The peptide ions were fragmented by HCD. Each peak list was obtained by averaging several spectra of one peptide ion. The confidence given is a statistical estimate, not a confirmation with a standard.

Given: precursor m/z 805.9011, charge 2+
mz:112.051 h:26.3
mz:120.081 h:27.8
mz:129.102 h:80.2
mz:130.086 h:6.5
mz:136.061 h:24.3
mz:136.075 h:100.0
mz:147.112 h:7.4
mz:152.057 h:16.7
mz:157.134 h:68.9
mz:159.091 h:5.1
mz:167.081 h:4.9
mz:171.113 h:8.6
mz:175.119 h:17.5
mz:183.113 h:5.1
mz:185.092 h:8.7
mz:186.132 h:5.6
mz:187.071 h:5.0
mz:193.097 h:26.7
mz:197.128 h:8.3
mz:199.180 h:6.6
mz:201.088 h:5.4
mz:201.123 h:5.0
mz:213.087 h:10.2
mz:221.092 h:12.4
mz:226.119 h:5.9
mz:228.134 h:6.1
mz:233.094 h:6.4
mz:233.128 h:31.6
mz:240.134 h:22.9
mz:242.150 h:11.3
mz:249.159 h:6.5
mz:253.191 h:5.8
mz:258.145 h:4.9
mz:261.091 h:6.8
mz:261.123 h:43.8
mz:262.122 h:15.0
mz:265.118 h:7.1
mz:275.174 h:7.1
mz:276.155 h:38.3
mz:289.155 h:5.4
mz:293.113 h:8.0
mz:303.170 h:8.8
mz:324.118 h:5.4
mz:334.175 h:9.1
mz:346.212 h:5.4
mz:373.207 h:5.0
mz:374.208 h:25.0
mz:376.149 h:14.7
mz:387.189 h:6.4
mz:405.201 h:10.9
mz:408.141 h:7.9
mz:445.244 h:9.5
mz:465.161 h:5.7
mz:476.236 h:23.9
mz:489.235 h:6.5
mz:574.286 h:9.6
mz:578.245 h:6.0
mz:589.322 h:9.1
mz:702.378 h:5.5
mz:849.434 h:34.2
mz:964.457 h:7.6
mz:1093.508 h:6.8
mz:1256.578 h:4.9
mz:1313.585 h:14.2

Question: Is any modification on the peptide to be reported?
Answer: The answer is no.

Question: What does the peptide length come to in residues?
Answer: Its length is 14 residues.

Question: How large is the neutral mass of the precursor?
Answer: Using (m/z − 1.00728) × 2, the mass is 1609.788 Da.

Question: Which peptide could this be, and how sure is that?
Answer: LALGYEDPYIAEKE
Est. probability: 0.99

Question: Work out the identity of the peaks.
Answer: 276.16 -> y2 +KE, 405.20 -> y3 +E, 476.24 -> y4 +A, 589.32 -> y5 +I, 849.43 -> y7 +PY, 964.46 -> y8 +D, 1093.51 -> y9 +E, 1256.58 -> y10 +Y, 1313.59 -> y11 +G, 258.15 -> y2-H2O, 387.19 -> y3-H2O, 157.13 -> a2, 242.15 -> int(ALG), 334.18 -> int(LGY), 374.21 -> int(PYI), 376.15 -> int(DPY), 408.14 -> int(YED), 445.24 -> int(PYIA), 465.16 -> int(GYED), 489.24 -> int(DPYI), 574.29 -> int(PYIAE), 702.38 -> int(PYIAEK), 136.08 -> immonium Y

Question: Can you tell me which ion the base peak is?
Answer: You are looking at immonium Y at m/z 136.075, which corresponds to the immonium ion of tyrosine.